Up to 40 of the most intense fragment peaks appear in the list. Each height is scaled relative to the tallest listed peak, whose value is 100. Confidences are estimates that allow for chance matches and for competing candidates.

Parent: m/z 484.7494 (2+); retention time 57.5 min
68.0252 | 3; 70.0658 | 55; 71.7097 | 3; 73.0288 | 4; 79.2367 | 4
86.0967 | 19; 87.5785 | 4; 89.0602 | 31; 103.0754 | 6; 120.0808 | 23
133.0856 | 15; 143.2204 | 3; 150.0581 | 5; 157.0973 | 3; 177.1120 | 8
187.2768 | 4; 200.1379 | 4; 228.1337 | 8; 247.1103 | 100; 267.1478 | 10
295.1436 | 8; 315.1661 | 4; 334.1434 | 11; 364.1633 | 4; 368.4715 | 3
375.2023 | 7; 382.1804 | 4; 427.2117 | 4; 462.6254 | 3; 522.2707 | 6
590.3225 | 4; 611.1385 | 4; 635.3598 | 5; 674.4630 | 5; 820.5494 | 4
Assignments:
70.0658	imm(P)
86.0967	imm(L/I)
120.0808	imm(F)
150.0581	y1
200.1379	internal-LN-CO
228.1337	internal-LN
247.1103	y2
267.1478	a2
295.1436	b2
315.1661	internal-NLS
334.1434	y3
375.2023	internal-FLN
522.2707	b4
635.3598	b5
Best candidate: FFLNLSPM (prob. 0.99)
Modified residues: none
Elemental formula: C47H69N9O11S
Calculated mass: 967.4837 Da
Precursor error: +0.5 ppm
Cleavages seen: 5 of 7
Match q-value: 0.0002
Neutral mass: 967.484 Da
Order taken from the database: L3-N4

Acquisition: Digestion of the proteins employed trypsin. Instrument | Q Exactive Plus.